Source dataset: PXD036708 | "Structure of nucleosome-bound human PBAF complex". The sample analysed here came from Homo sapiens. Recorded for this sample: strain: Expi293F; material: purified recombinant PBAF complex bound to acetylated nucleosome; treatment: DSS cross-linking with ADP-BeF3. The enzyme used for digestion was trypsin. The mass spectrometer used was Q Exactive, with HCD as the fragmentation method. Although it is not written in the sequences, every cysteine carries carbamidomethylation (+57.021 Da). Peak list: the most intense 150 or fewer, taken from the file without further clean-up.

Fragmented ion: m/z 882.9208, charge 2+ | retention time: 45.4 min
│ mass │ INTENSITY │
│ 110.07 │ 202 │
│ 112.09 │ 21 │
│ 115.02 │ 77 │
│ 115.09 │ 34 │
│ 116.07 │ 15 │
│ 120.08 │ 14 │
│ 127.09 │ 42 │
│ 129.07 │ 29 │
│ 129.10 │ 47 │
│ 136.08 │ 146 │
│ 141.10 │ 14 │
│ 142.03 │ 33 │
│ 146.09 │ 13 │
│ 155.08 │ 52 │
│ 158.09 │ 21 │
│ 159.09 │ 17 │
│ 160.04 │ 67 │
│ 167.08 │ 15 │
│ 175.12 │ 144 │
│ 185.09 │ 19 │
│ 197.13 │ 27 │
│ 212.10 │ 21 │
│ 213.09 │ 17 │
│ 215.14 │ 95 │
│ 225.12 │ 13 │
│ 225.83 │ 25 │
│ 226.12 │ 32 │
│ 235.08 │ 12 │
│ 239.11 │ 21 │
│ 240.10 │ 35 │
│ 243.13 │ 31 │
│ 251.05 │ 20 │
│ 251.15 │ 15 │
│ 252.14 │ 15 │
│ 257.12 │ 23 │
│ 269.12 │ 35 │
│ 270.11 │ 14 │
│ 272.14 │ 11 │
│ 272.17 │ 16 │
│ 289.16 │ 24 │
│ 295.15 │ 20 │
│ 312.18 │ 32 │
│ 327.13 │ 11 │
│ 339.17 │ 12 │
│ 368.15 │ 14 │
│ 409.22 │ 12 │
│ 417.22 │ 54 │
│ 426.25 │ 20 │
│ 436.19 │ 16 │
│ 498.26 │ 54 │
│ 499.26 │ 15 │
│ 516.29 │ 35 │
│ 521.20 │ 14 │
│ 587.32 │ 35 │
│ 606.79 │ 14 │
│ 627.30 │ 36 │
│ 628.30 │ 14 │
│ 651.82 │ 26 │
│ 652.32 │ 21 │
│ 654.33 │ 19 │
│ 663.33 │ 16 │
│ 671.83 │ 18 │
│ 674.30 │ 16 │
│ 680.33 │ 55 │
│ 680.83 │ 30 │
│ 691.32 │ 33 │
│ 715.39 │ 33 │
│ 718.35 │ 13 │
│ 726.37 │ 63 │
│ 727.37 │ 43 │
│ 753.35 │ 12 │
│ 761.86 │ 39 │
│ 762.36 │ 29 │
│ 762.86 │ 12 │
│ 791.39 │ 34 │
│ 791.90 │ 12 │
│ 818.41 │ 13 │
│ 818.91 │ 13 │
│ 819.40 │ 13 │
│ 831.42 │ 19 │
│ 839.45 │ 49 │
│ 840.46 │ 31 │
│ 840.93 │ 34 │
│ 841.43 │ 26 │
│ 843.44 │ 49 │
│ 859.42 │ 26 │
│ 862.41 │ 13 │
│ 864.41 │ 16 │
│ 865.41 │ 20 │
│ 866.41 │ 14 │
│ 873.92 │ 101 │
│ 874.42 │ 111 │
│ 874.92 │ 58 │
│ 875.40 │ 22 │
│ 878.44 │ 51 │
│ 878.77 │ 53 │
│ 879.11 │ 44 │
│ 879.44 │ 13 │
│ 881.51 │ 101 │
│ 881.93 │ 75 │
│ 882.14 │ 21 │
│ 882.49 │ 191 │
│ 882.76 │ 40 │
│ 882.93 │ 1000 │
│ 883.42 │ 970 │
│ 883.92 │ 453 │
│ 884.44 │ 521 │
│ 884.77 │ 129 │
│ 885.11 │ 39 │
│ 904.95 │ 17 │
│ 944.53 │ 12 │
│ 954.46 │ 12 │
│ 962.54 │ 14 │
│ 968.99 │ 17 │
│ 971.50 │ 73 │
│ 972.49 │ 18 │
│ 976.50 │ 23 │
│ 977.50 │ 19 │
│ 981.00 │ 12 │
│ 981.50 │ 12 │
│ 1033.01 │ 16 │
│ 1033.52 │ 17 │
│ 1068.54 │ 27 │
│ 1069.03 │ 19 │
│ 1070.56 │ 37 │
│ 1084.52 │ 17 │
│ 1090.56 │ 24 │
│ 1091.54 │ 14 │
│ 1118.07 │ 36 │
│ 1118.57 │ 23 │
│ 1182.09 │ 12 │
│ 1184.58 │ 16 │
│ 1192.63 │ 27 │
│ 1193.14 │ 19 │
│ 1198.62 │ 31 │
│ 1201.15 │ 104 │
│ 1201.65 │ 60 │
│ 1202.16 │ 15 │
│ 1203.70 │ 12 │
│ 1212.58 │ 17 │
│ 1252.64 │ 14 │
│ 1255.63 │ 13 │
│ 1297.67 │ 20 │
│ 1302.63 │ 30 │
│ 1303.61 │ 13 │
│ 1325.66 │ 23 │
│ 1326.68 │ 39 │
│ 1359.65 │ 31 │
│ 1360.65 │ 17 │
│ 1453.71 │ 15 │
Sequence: ELYGPDNHLVEWHR (99%)
Mods: none
Calculated mass: 1763.8380 Da
Mass error: -6.2 ppm
Matched intensity: 54%
Backbone bonds with an ion: 12 of 13
Protein: SWI/SNF-related matrix-associated actin-dependent regulator of chromatin subfamily D member 2 (SMARCD2, Q92925)
Protein positions: 263-276
Precursor neutral mass: 1763.827 Da
Interpreted peaks:
imm H: 110.07
imm R-NH3: 112.09
imm Y: 136.08
y1-NH3: 158.09
imm W: 159.09
y1: 175.12
a2: 215.14
b2-H2O: 225.12
b2: 243.13
int GPD: 270.11
y2-NH3: 295.15
y2: 312.18
y3: 498.26
y3 iso1: 499.26
y4: 627.30
y4 iso1: 628.30
y10++: 651.82
y10++ iso1: 652.32
y11-NH3++: 671.83
y11++: 680.33
y11++ iso1: 680.83
y5: 726.37
y5 iso1: 727.37
y12-NH3++: 753.35
y12++: 761.86
y12++ iso1: 762.36
y12++ iso2: 762.86
y13++: 818.41
y13++ iso1: 818.91
y6: 839.45
y6 iso1: 840.46
prec-H2O++: 873.92
prec-H2O++ iso1: 874.42
prec-H2O++ iso2: 874.92
prec++: 882.93
prec++ iso1: 883.42
prec++ iso2: 883.92
y7: 976.50
y7 iso1: 977.50
y8: 1090.56
y10: 1302.63
y11: 1359.65
y11 iso1: 1360.65